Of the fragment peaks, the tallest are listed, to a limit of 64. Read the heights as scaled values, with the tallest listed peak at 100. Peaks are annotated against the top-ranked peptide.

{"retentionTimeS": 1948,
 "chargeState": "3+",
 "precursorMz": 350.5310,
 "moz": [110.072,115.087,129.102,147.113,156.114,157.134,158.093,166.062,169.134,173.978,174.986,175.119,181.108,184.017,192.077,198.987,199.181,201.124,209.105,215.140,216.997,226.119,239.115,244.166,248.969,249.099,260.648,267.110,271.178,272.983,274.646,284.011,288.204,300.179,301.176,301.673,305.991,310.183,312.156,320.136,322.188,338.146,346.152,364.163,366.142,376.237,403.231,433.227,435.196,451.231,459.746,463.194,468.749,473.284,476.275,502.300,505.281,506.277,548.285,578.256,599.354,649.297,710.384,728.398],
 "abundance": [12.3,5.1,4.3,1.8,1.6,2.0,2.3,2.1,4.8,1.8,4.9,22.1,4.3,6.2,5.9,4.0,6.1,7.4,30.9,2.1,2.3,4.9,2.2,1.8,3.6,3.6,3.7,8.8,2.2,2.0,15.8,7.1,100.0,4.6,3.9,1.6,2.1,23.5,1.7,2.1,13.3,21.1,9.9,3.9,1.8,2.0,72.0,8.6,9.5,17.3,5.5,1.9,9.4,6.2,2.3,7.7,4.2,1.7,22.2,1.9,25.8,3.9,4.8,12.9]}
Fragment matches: y(1) +R (175.119), y(2) +L (288.204), y(3) +D (403.231), y(4) +V (502.300), y(5) +P (599.354), y(5)++ (300.179), y(6) +Q(deam) (728.398), y(7)++ +H (433.227), y(8)++ +A (468.749), b(3) +LAH (322.188), b(4) +Q(deam) (451.231), b(4)++ (226.119), b(5) +P (548.285), b(5)++ (274.646), y(1)-NH3 (158.093), y(2)-NH3 (271.178), y(6)-H2O (710.384), y(8)-H2O++ (459.746), a(2) (157.134), internal-AH-CO (181.108), internal-AH (209.105), internal-HQ(deam)-CO (239.115), internal-HQ(deam) (267.110), internal-PVD (312.156), internal-AHQ(deam) (338.146), internal-HQ(deam)P (364.163), imm. H (110.072)
Proposed peptide: LAHQ(deam)PVDLR
Conf.: confident, 99%
Mods: deamidation on Q4; Formula: C46H76N14O14; Error: +4.4 ppm; Matched intensity: 73%; Cleavages seen: 8 of 8; Observed mass: 1048.571 Da; Residues the ladder does not order: none

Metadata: The material is from Homo sapiens. The proteins were cleaved with trypsin. The fragments were produced by HCD.